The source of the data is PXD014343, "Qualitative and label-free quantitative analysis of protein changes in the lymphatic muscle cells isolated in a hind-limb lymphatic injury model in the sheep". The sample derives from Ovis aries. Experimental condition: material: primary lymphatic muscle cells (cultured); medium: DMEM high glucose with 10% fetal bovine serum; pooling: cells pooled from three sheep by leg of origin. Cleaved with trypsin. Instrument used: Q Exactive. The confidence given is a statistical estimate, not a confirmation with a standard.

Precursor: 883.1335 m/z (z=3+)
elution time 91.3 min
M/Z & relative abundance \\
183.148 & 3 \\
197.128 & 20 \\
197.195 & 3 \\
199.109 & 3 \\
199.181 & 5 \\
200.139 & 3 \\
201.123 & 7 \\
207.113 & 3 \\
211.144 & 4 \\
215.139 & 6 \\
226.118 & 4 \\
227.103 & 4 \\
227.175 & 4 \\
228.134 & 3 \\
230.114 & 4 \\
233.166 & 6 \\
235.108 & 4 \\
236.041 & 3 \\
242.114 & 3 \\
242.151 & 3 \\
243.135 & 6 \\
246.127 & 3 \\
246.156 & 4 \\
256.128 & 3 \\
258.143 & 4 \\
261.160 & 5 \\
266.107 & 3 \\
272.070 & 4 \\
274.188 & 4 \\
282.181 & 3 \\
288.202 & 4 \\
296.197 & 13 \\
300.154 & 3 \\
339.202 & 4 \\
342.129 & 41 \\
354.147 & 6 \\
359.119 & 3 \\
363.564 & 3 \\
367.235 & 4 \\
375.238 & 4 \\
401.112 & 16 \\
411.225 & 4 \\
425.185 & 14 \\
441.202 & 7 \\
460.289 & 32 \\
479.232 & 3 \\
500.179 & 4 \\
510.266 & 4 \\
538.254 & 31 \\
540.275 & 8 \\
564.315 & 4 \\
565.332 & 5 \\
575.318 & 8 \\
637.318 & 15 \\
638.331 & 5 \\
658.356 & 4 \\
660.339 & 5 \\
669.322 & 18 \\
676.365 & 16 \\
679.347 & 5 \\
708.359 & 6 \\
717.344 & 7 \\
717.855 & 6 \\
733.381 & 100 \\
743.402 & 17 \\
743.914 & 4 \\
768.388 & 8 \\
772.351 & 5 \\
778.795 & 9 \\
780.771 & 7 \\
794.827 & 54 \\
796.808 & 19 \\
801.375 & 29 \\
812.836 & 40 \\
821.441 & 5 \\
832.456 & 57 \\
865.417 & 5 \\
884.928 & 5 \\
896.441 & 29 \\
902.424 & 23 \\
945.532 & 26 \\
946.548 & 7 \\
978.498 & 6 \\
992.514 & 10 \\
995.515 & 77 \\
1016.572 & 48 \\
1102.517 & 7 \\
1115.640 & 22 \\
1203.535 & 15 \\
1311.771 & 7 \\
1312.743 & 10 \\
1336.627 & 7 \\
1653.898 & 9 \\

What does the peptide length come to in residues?
26 residues.

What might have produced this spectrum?
1) NPTGAVEVQVPEDPVVALVGTDATLR (99%)

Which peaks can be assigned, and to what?
m/z 733.381: y7
m/z 995.515: b10
m/z 832.456: y8
m/z 1016.572: y10
m/z 342.129: internal PED
m/z 460.289: y4
m/z 538.254: internal PEDPV
m/z 896.441: b9
m/z 945.532: y9
m/z 1115.640: y11
m/z 197.128: internal VP
m/z 669.322: b7
m/z 676.365: y6
m/z 637.318: internal PEDPVV
m/z 296.197: internal PVV
m/z 768.388: b8
m/z 540.275: b6
m/z 575.318: y5
m/z 441.202: b5
m/z 1336.627: b13
m/z 1311.771: y13
m/z 215.139: internal TL
m/z 978.498: b10-NH3
m/z 288.202: y2
m/z 367.235: internal PVVA
m/z 411.225: internal DPVV
m/z 227.103: internal PE
m/z 258.143: internal VGT
m/z 658.356: y6-H2O
m/z 230.114: internal TGA
m/z 200.139: internal VQ-CO
m/z 256.128: internal PTG
m/z 300.154: internal AVE
m/z 228.134: internal VQ
m/z 199.109: internal PT